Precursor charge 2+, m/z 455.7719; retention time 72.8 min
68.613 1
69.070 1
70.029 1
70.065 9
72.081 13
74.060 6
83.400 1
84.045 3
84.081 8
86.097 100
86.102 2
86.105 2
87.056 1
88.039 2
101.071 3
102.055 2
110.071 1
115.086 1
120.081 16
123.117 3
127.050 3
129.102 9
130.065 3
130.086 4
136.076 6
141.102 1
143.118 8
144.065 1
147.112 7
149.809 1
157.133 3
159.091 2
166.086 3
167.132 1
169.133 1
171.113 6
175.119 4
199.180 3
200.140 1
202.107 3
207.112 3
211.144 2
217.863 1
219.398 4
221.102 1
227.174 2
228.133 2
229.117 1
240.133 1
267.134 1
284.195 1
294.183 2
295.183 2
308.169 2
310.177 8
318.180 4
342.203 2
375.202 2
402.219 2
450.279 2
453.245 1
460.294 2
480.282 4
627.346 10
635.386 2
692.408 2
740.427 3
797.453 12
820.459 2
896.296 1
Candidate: LGIFGLYK
Certainty: 99%
Modifications: none
Monoisotopic mass: 909.5324 Da
Mass error: -3.4 ppm
Bond coverage: 6 of 7
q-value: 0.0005
From protein: Electrogenic aspartate/glutamate antiporter SLC25A12, mitochondrial (SLC25A12, O75746)
Taxon: Homo sapiens
Observed mass: 909.529 Da
Termini: one end was not made by the enzyme
Stretches of unproven order: G5-L6
Identified fragments: 84.081: Imm-K-NH3 | 86.097: Imm-L/I | 120.081: Imm-F | 129.102: y(1)-H2O | 130.086: y(1)-NH3 | 136.076: Imm-Y | 143.118: a(2) | 147.112: y(1) | 171.113: b(2) | 284.195: b(3) | 310.177: y(2) | 318.180: GIF internal | 375.202: GIFG internal | 480.282: y(4) | 627.346: y(5) | 740.427: y(6) | 797.453: y(7)

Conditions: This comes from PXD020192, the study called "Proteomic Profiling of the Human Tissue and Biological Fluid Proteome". The sample originates from Homo sapiens. Sample details: material: frontal cortex; clinical group: normal. Digestion: trypsin. The instrument in this experiment was Q Exactive HF; ions were fragmented by HCD.